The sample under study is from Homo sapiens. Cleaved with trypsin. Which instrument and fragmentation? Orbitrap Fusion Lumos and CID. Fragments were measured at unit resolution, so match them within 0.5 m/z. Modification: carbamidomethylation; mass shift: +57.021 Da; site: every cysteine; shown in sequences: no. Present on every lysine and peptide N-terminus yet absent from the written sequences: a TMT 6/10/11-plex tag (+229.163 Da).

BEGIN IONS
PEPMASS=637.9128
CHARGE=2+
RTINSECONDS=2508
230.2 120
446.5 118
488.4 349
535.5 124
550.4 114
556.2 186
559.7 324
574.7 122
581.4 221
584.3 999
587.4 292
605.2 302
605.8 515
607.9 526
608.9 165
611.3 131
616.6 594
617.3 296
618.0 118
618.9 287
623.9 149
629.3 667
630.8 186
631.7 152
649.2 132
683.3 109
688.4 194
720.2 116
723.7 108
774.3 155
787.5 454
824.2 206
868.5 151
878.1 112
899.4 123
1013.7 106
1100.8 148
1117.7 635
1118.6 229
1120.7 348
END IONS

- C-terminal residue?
  R, arginine.

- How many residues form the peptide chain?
  Residue count: 7.

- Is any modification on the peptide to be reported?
  No, nothing to report.

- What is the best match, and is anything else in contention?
  KAELLSR
Assignment confidence: 0.95

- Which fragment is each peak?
  488.4 -> y4; 688.4 -> y6 +AE; 587.4 -> b1 +K; 787.5 -> b3 +AE; 1013.7 -> b5 +LL; 1100.8 -> b6 +S; 629.3 -> precursor-H2O 2+

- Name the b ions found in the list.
  b1, b3, b5 and b6.

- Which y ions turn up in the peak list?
  y4 and y6.

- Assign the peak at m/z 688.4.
  The ion y6 accounts for m/z 688.4: the last 6 residues (AELLSR), charge 1+.